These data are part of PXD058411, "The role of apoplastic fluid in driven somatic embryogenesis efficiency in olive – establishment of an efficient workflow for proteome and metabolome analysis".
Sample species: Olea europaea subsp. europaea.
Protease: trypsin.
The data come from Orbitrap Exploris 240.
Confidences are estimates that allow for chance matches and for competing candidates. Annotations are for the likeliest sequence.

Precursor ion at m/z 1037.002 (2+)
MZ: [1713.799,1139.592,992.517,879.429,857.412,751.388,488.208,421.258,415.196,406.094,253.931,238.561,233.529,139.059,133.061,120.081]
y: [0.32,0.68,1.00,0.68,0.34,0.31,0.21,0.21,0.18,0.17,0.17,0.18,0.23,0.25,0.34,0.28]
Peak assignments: 133.061 is y1; 421.258 is b4; 751.388 is b7; 879.429 is b8; 992.517 is b9; 1139.592 is b10; 1713.799 is b17; 857.412 is b17(2+); 415.196 is int. TNAQ; 120.081 is imm F
Peptide call: GLLHSDQQLFSGGSTNAQVN - 0.90
Calculated monoisotopic mass: 2071.9923 Da
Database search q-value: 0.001
Species: Olea europaea
Precursor neutral mass: 2071.989 Da